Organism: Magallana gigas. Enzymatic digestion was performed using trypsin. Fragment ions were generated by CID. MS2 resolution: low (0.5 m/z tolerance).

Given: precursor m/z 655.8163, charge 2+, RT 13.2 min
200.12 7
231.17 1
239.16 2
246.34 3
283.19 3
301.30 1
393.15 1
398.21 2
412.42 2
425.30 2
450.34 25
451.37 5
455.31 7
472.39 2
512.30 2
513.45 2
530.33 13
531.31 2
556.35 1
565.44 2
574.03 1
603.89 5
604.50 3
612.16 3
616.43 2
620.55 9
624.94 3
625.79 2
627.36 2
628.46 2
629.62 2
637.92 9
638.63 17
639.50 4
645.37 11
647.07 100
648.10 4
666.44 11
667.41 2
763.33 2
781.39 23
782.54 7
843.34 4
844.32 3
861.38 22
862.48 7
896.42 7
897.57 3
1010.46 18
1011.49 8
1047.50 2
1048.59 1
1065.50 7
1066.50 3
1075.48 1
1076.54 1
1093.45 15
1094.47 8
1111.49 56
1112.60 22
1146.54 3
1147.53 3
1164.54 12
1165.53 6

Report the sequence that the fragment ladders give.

Since the precursor at m/z 655.8163 has charge 2+, its neutral mass is 1309.618 Da.

Reading the y ions from the C-terminus, with water plus a proton (19.018) as the start:
y2 246.34: +227.32 = tentatively A + R, or K/Q + V, or L/I + N, order unknown
y4 450.34: +204.00 = tentatively C + T, or F + G, or G + M(+15.99), order unknown
y5 565.44: +115.10 = D
y6 666.44: +101.00 = T
y7 781.39: +114.95 = D
y8 896.42: +115.03 = D
y9 1010.46: +114.04 = N
y10 1111.49: +101.03 = T
Remainder from the last y ion to MH+: 199.14 = tentatively A + K/Q, order unknown

The b series is read from the N-terminus and starts from a proton (1.007):
b2 200.12: +199.11 = tentatively A + K/Q, order unknown
b 530.33: +330.21 = an unread stretch
b 645.37: +115.04 = D
b 861.38: +216.01 = tentatively C + L/I, or D + T, or E + S, order unknown
b 1065.50: +204.12 = tentatively C + T, or F + G, or G + M(+15.99), order unknown
b 1164.54: +99.04 = V
MH+ less water exceeds the last b ion by 128.07, corresponding to K/Q

From these steps alone: [199.11 Da]TNDDTD[204.12 Da]V(K/Q).

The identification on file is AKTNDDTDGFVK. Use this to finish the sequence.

AK weighs 199.132, for the gap of 199.11.
GF weighs 204.090, for the gap of 204.12.
The whole peptide comes to 1309.615 Da, against 1309.618 measured.

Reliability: firm, 99%
Assignments:
200.12 → b2
246.34 → y2
283.19 → b3-H2O
398.21 → b4-NH3
450.34 → y4
451.37 → y4 iso1
512.30 → b5-H2O
530.33 → b5
531.31 → b5 iso1
565.44 → y5
620.55 → y11 2+
627.36 → b6-H2O
645.37 → b6
647.07 → precursor-H2O 2+
666.44 → y6
667.41 → y6 iso1
781.39 → y7
782.54 → y7 iso1
843.34 → b8-H2O
861.38 → b8
862.48 → b8 iso1
896.42 → y8
897.57 → y8 iso1
1010.46 → y9
1011.49 → y9 iso1
1047.50 → b10-H2O
1065.50 → b10
1066.50 → b10 iso1
1093.45 → y10-H2O
1111.49 → y10
1112.60 → y10 iso1
1146.54 → b11-H2O
1164.54 → b11
1165.53 → b11 iso1